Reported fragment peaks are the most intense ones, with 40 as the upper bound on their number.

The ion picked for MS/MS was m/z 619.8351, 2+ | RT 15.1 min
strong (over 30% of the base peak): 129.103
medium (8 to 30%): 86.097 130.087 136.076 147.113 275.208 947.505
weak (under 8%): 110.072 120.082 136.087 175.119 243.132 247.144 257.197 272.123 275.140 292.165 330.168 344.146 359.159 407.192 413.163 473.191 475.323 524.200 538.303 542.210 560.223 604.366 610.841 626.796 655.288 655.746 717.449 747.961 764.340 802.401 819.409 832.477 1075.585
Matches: {"YKDDLESIKK": "very strong"}
Calculated monoisotopic mass: 1237.6554 Da
Explained intensity: 81%
Bonds covered: 8 of 9
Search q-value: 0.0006
Organism: Plasmodium falciparum
Neutral mass: 1237.656 Da
Residues the ladder does not order: S7-I8
Peak assignments: 86.097 imm L/I, 129.103 y1-H2O, 130.087 y1-NH3, 136.076 imm Y, 147.113 y1, 243.132 LE internal, 257.197 y2-H2O, 275.140 b2-NH3, 275.208 y2, 292.165 b2, 330.168 LES internal, 344.146 DDL internal, 407.192 b3, 475.323 y4, 538.303 y9^2+, 604.366 y5, 717.449 y6, 764.340 b6, 832.477 y7, 947.505 y8

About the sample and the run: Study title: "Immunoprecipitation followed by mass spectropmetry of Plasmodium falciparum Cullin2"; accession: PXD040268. The sample material stems from Plasmodium falciparum 3D7. Saponin-isolated parasites lysed in NP-40 buffer, anti-HA immunoprecipitation with protein A/G beads, SDS elution, in-gel stacking, trypsin digestion; LC-MS/MS on Q Exactive HF with HCD fragmentation. Experimental condition: material: asexual blood-stage parasites (saponin-isolated); extract: anti-HA immunoprecipitate. The protease used was trypsin. Spectra from Q Exactive HF, fragmentation method HCD.